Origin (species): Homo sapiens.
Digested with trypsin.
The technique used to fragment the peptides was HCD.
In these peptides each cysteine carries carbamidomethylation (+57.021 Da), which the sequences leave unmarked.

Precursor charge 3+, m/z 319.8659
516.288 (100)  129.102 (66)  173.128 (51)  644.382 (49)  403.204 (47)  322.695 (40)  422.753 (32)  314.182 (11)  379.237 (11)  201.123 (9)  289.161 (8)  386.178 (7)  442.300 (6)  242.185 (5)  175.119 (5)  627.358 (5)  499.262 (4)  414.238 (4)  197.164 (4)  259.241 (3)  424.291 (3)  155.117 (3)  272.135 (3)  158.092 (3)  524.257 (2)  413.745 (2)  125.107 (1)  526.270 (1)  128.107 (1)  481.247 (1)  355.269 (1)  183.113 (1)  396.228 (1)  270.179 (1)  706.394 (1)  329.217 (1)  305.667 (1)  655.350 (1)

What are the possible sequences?
LSLKLNGGR
Assignment confidence: very strong, 99%
Also possible: n/a

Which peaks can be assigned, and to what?
158.092 = y1-NH3 | 173.128 = a2 | 175.119 = y1 | 183.113 = b2-H2O | 201.123 = b2 | 242.185 = LK internal | 272.135 = y3-NH3 | 289.161 = y3 | 314.182 = y6-NH3++ | 322.695 = y6++ | 329.217 = SLK internal | 355.269 = LKL internal | 379.237 = y7++ | 386.178 = y4-NH3 | 403.204 = y4 | 413.745 = y8-H2O++ | 414.238 = y8-NH3++ | 422.753 = y8++ | 424.291 = b4-H2O | 442.300 = b4 | 499.262 = y5-NH3 | 516.288 = y5 | 627.358 = y6-NH3 | 644.382 = y6

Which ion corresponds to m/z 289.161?
The peak at m/z 289.161 comes from y3, that is, the last 3 residues (GGR), charge 1+.

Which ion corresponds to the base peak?
The ion at m/z 516.288 is y5, corresponding to the last 5 residues (LNGGR), charge 1+.